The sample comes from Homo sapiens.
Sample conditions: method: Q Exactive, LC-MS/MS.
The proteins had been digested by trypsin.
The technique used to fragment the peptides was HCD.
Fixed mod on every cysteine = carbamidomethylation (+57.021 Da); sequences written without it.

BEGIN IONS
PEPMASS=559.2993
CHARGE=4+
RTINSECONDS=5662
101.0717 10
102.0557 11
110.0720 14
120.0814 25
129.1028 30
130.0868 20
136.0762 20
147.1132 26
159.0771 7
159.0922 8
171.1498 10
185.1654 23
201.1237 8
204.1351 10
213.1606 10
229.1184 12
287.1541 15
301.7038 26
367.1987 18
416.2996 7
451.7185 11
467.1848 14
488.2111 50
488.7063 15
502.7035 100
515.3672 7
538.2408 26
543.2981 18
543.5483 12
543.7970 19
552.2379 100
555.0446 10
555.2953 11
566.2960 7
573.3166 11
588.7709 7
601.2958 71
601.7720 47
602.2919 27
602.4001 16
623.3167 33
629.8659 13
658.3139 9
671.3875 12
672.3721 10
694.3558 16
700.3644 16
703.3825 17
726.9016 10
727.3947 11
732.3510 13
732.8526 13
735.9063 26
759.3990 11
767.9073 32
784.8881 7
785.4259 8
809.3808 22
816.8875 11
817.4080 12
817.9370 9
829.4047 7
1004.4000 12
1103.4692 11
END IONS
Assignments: {"y1": 147.1132, "y3": 416.2996, "y4": 515.3672, "y5": 602.4001, "y5^2": 301.7038, "y11^2": 629.8659, "y12^2": 703.3825, "y13^2": 767.9073, "b4": 488.2111, "b5": 601.2958, "b6": 700.3644, "b7": 829.4047, "b10^2": 623.3167, "b14^2": 816.8875, "y1-18": 129.1028, "y1-17": 130.0868, "y12-64^2": 671.3875, "y13-64^2": 735.9063, "y13-17^2": 759.3990, "a6": 672.3721, "precursor-64^4": 543.2981, "precursor-17^4": 555.0446, "imm(Q)": 101.0717, "imm(E)": 102.0557, "precursor-64^4 13C": 543.5483, "precursor-64^4 13C2": 543.7970, "precursor-17^4 13C": 555.2953}
ID: SRDEIVEM(ox)IRQSGDSVRLK (confidence 0.99)
Mods: oxidation on M8; Elemental formula: C91H160N30O33S; Taxon: Homo sapiens; Measured neutral mass: 2233.168 Da; Order not fixed by the main ion series: S1-E4, I9-R10, Q11-D14, R17-L18